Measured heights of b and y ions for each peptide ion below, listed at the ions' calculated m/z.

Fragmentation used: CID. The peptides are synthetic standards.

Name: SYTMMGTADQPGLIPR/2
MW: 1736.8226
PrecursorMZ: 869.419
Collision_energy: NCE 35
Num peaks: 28
272.172 290 y(2)+
352.150 30 b(3)+
385.256 410 y(3)+
483.191 20 b(4)+
498.340 30 y(4)+
555.361 40 y(5)+
614.231 60 b(5)+
628.327 20 y(12)++
652.414 999 y(6)+
671.253 20 b(6)+
693.847 60 y(13)++
744.371 110 y(14)++
772.300 50 b(7)+
780.473 240 y(7)+
825.903 170 y(15)++
843.338 110 b(8)+
895.500 400 y(8)+
958.365 120 b(9)+
966.537 250 y(9)+
1067.584 130 y(10)+
1086.423 400 b(10)+
1124.606 430 y(11)+
1183.476 10 b(11)+
1240.497 10 b(12)+
1255.646 130 y(12)+
1353.581 410 b(13)+
1386.687 20 y(13)+
1466.665 599 b(14)+

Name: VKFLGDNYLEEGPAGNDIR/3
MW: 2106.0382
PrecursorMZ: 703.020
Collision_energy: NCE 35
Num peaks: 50
228.171 10 b(2)+
244.665 20 b(4)++
259.140 20 y(4)++
273.176 10 b(5)++
288.203 230 y(2)+
323.169 20 y(6)++
330.689 30 b(6)++
371.696 519 y(7)++
375.239 30 b(3)+
387.711 20 b(7)++
400.206 290 y(8)++
403.230 70 y(3)+
464.728 180 y(9)++
469.243 40 b(8)++
488.323 70 b(4)+
517.273 160 y(4)+
525.785 160 b(9)++
529.249 80 y(10)++
545.345 60 b(5)+
574.294 589 y(5)+
585.791 140 y(11)++
590.306 340 b(10)++
645.331 170 y(6)+
654.827 669 b(11)++
660.372 140 b(6)+
667.323 130 y(12)++
683.338 879 b(12)++
724.344 30 y(13)++
731.864 60 b(13)++
742.384 999 y(7)+
767.383 420 b(14)++
774.414 70 b(7)+
781.858 70 y(14)++
795.894 130 b(15)++
799.406 539 y(8)+
810.368 50 y(15)++
852.915 120 b(16)++
866.910 60 y(16)++
910.429 220 b(17)++
928.448 240 y(9)+
937.478 160 b(8)+
940.445 130 y(17)++
966.971 130 b(18)++
1004.492 60 y(18)++
1050.562 190 b(9)+
1057.491 120 y(10)+
1170.575 10 y(11)+
1179.604 130 b(10)+
1308.647 130 b(11)+
1365.668 140 b(12)+

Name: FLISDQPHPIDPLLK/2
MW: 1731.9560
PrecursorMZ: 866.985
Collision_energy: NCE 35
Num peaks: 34
260.197 40 y(2)+
261.160 20 b(2)+
373.281 20 y(3)+
374.244 20 b(3)+
466.782 10 y(8)++
470.334 779 y(4)+
515.308 10 y(9)++
518.267 20 b(9)++
574.809 20 b(10)++
576.303 50 b(5)+
579.338 40 y(10)++
585.361 60 y(5)+
632.322 10 b(11)++
636.851 20 y(11)++
680.848 150 b(12)++
698.445 20 y(6)+
704.361 60 b(6)+
737.390 250 b(13)++
793.932 70 b(14)++
795.497 320 y(7)+
801.414 20 b(7)+
932.556 50 y(8)+
938.473 220 b(8)+
1029.609 390 y(9)+
1035.526 10 b(9)+
1148.610 80 b(10)+
1157.668 50 y(10)+
1263.637 999 b(11)+
1272.695 40 y(11)+
1359.727 90 y(12)+
1360.690 70 b(12)+
1472.811 30 y(13)+
1473.774 80 b(13)+
1586.858 70 b(14)+

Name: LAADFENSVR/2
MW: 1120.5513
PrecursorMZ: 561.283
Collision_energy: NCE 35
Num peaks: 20
175.119 40 y(1)+
185.128 190 b(2)+
256.166 80 b(3)+
274.187 50 y(2)+
361.219 100 y(3)+
371.193 170 b(4)+
376.190 60 y(6)++
469.222 300 y(8)++
475.262 230 y(4)+
504.741 100 y(9)++
518.261 140 b(5)+
604.305 370 y(5)+
647.304 80 b(6)+
751.373 450 y(6)+
761.346 30 b(7)+
848.378 30 b(8)+
866.400 400 y(7)+
937.437 999 y(8)+
947.447 50 b(9)+
1008.474 110 y(9)+

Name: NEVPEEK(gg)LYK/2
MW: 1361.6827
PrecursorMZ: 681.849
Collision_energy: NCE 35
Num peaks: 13
244.093 140 b(2)+
310.176 10 y(2)+
343.161 330 b(3)+
510.772 130 y(7)++
560.306 220 y(8)++
624.827 30 y(9)++
665.398 20 y(4)+
794.441 10 y(5)+
923.483 10 y(6)+
1020.536 999 y(7)+
1053.521 10 b(8)+
1119.604 100 y(8)+
1216.584 20 b(9)+

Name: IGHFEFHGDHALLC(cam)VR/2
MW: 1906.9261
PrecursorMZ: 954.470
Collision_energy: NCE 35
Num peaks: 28
308.172 20 b(3)+
434.218 80 y(3)+
455.240 20 b(4)+
547.302 90 y(4)+
584.283 110 b(5)+
589.298 20 y(10)++
660.386 90 y(5)+
662.833 20 y(11)++
727.354 30 y(12)++
731.423 290 y(6)+
800.888 120 y(13)++
817.880 10 b(14)++
867.414 10 b(15)++
868.482 999 y(7)+
869.418 500 y(14)++
897.928 80 y(15)++
925.432 80 b(8)+
983.509 60 y(8)+
1040.531 849 y(9)+
1177.589 420 y(10)+
1248.554 90 b(11)+
1324.658 230 y(11)+
1361.639 80 b(12)+
1453.700 110 y(12)+
1474.723 80 b(13)+
1600.769 70 y(13)+
1634.753 10 b(14)+
1733.822 60 b(15)+

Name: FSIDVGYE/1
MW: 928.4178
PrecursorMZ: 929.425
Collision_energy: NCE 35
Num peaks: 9
311.124 80 y(2)+
368.145 50 y(3)+
463.219 210 b(4)+
467.214 310 y(4)+
562.287 619 b(5)+
582.241 160 y(5)+
619.309 230 b(6)+
695.325 170 y(6)+
782.357 999 y(7)+